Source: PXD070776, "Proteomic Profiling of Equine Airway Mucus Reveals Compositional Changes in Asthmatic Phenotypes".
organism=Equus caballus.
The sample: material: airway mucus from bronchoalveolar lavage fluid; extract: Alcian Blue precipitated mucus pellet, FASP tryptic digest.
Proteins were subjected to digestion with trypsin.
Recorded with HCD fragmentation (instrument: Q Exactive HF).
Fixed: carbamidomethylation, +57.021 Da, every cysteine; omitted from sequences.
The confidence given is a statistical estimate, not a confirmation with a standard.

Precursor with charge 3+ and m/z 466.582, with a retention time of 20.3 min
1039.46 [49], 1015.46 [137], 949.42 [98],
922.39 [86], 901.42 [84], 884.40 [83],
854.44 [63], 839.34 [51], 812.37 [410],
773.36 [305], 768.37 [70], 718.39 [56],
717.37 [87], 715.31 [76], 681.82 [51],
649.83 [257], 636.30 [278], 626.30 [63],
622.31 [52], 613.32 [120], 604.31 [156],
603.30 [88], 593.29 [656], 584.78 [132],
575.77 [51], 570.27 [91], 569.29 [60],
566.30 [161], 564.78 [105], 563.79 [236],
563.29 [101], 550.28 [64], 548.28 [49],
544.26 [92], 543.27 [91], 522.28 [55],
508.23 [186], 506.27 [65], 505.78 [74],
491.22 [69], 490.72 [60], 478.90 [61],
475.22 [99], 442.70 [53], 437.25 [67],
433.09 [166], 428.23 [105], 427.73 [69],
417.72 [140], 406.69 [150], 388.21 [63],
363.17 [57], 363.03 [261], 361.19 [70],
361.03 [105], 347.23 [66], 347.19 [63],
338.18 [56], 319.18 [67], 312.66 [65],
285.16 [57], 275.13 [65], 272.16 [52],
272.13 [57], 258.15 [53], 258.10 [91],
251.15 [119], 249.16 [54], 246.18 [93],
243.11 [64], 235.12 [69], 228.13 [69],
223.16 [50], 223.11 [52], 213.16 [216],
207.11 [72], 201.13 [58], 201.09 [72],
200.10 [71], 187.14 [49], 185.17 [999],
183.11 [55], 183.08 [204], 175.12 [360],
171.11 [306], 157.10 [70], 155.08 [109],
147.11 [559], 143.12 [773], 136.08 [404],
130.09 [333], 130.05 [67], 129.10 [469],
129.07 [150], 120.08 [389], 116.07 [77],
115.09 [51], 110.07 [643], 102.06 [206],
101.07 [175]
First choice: VLGLNQHCETVK (confident)
Organism: Equus caballus
Order not shown by the fragments: C8-E9
Identified fragments:
185.17,a2
593.29,y10 2+
110.07,imm. H
147.11,y1
129.10,y1-H2O
130.09,y1-NH3
773.36,y6
636.30,y5
649.83,y11 2+
213.16,b2
102.06,imm. E
508.23,y8 2+
101.07,imm. Q
1015.46,y8
584.78,y10-NH3 2+
564.78,y9 2+
246.18,y2
901.42,y7
884.40,y7-NH3
347.23,y3
285.16,internal GLN
442.70,y7-NH3 2+